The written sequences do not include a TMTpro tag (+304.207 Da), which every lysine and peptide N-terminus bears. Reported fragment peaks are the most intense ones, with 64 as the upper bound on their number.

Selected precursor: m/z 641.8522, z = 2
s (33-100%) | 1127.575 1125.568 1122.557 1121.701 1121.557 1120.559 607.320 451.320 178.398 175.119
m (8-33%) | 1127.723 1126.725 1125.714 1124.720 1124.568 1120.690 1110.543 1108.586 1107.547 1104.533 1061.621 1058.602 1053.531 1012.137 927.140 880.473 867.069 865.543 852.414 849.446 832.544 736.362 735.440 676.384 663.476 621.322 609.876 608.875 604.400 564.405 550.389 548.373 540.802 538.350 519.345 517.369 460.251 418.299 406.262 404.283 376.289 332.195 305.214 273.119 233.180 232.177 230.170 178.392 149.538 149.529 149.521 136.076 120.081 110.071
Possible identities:
1) ELEFGLDR [0.99]
Modifications: only the fixed ones
Theoretical neutral mass: 1281.6890 Da
Precursor mass error: +0.7 ppm
Order taken from the database: L6-D7
Identified fragments: 175.119 y1, 460.251 y4, 607.320 y5, 736.362 y6, 849.446 y7, 676.384 b3, 880.473 b5, 1108.586 b7, 273.119 y2-NH3, 406.262 a1, 519.345 a2, 120.081 immonium F, 305.214 whole tag

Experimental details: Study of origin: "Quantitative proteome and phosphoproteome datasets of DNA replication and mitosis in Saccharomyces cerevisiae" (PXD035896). The sample material stems from Saccharomyces cerevisiae. Sample details: strain: W303; material: cells; genotype: wild type; medium: YEPD (yeast extract, peptone, glucose); method: TMT isobaric labelling. The digest was prepared with trypsin. Ion dissociation was performed by HCD.